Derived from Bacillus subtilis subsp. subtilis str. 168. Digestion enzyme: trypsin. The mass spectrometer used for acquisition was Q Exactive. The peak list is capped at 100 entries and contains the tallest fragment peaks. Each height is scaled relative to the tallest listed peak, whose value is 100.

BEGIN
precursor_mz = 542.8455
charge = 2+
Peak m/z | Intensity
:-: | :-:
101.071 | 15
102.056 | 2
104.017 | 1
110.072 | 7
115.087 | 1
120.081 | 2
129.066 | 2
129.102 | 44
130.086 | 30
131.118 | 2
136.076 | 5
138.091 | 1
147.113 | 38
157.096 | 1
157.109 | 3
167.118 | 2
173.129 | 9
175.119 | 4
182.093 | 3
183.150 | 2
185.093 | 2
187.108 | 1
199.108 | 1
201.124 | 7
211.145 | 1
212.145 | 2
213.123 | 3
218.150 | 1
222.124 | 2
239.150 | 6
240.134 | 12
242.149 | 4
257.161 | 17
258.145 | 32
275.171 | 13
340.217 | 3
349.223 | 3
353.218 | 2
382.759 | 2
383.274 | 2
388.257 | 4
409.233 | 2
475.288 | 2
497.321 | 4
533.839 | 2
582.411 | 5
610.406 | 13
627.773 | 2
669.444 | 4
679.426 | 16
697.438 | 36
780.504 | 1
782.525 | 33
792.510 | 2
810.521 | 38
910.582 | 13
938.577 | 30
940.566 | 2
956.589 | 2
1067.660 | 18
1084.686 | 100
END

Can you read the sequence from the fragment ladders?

The precursor ion at m/z 542.8455 carries charge 2+, so its neutral mass is 1083.676 Da.

The y ladder begins at 19.018 (water plus a proton) and is read from the C-terminus:
y1 147.113: +128.095 = K
y2 275.171: +128.058 = Q
y3 388.257: +113.086 = L/I
y4 475.288: +87.031 = S
Last y ion to MH+: 609.40 = residues not identified by this step

b series, N-terminal residue first, counted from a proton (1.007):
b 383.274: +382.267 = residues not identified by this step
b 497.321: +114.047 = maybe N, or G + G
b 610.406: +113.085 = L/I
b 697.438: +87.032 = S
b 810.521: +113.083 = L/I
b 938.577: +128.056 = Q
Delta mass, final b ion to full peptide (MH+ minus water): 128.10 = K

That gives (382.267 Da)(114.047 Da)LSLQK; these steps do not settle the rest. I and L are not distinguished.

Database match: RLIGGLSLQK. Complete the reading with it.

- RLI: calculated 382.269, observed 382.267
- GG: calculated 114.043, observed 114.047
Total: 1083.676 Da calculated, 1083.676 Da from the precursor.

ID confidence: 0.99
Peaks accounted for: 147.113 = y1; 275.171 = y2; 388.257 = y3; 475.288 = y4; 383.274 = b3; 497.321 = b5; 610.406 = b6; 697.438 = b7; 349.223 = b7++; 810.521 = b8; 938.577 = b9; 129.102 = y1-H2O; 130.086 = y1-NH3; 257.161 = y2-H2O; 258.145 = y2-NH3; 910.582 = y9-H2O; 679.426 = b7-H2O; 340.217 = b7-H2O++; 792.510 = b8-H2O; 582.411 = a6; 669.444 = a7; 782.525 = a8; 533.839 = precursor-H2O++; 1084.686 = precursor; 173.129 = internal LS-CO; 201.124 = internal LS; 242.149 = internal LQ; 101.071 = immonium Q